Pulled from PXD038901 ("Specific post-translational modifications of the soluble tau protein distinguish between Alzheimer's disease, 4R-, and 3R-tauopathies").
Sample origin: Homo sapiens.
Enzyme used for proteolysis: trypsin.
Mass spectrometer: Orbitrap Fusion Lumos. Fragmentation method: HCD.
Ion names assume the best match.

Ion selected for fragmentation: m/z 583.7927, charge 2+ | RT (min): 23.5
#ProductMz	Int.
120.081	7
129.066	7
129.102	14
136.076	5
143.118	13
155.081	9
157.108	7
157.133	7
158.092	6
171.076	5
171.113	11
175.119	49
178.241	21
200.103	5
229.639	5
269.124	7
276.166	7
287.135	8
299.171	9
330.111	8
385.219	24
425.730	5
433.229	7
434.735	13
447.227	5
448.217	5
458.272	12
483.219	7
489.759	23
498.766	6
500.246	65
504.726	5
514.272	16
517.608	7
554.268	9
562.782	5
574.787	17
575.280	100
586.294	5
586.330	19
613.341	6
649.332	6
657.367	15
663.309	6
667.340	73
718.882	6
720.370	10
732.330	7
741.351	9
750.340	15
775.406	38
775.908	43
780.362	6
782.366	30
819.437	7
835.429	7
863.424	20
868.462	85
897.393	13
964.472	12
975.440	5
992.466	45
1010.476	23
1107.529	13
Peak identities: 175.119 = y(1), 667.340 = y(5), 782.366 = y(6), 897.393 = y(7), 1010.476 = y(8), 385.219 = b(3), 500.246 = b(4), 663.309 = b(5), 750.340 = b(6), 863.424 = b(7), 992.466 = b(8), 157.108 = y(1)-18, 158.092 = y(1)-17, 287.135 = y(2)-17, 649.332 = y(5)-18, 483.219 = b(4)-17, 732.330 = b(6)-18, 975.440 = b(8)-17, 835.429 = a(7), 964.472 = a(8), 574.787 = precursor-18^2, 575.280 = precursor-17^2, 136.076 = immonium Y
Putative peptide: RLDDYSLER, probability 0.99
Theoretical neutral mass: 1165.5728 Da
Precursor mass error: -1.6 ppm
Intensity explained: 52%
Backbone bonds with an ion: 8 of 8
Observed mass: 1165.571 Da
Residues the ladder does not order: none